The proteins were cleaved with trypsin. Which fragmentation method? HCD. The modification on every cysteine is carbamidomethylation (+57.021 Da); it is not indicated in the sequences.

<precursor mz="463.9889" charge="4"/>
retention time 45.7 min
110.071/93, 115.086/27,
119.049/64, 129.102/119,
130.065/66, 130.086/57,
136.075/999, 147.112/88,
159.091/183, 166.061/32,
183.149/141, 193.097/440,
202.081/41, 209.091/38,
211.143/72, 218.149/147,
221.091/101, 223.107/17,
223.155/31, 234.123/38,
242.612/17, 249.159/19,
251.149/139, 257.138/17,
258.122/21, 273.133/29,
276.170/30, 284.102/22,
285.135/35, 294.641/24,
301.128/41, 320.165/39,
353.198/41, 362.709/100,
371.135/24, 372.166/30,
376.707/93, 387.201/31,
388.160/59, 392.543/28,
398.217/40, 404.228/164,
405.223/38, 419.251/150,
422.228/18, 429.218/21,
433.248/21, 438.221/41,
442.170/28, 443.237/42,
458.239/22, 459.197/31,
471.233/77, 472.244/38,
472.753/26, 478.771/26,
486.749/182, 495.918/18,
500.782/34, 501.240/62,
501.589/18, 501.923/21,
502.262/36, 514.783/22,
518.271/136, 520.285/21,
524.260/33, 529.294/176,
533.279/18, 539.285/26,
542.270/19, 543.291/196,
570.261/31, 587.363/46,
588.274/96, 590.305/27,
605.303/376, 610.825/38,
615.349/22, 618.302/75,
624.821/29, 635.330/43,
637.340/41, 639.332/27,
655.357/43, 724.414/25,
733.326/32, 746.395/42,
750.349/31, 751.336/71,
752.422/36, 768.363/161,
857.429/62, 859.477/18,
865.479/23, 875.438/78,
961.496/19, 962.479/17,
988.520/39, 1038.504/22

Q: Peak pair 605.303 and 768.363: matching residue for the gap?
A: The spacing comes out at 163.060. That corresponds to tyrosine (Y), residue mass 163.063.

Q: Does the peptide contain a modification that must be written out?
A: The answer is no.

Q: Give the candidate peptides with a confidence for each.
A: GYLHFKEPLYSNWAK - high

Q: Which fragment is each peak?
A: 110.071 -> Imm-H, 129.102 -> y1-18, 130.086 -> y1-17, 136.075 -> Imm-Y, 147.112 -> y1, 159.091 -> Imm-W, 183.149 -> internal PL-28, 193.097 -> a2, 202.081 -> internal SN, 211.143 -> internal PL, 218.149 -> y2, 221.091 -> b2, 223.155 -> internal LH-28, 251.149 -> internal LH, 257.138 -> internal HF-28, 258.122 -> internal WA, 273.133 -> internal NW-28, 276.170 -> internal FK, 285.135 -> internal HF, 294.641 -> y5-17^2, 301.128 -> internal NW, 372.166 -> internal NWA, 387.201 -> y3-17, 388.160 -> internal SNW, 398.217 -> internal LHF, 404.228 -> y3, 429.218 -> b7-18^2, 438.221 -> b7^2, 443.237 -> a4, 459.197 -> internal SNWA, 471.233 -> b4, 486.749 -> b8^2, 501.240 -> y4-17, 502.262 -> internal FKEP, 518.271 -> y4, 542.270 -> internal HFKE, 543.291 -> b9^2, 588.274 -> y5-17, 590.305 -> a5, 605.303 -> y5, 618.302 -> b5, 624.821 -> b10^2, 746.395 -> b6, 750.349 -> y6-18, 751.336 -> y6-17, 768.363 -> y6, 857.429 -> b7-18, 875.438 -> b7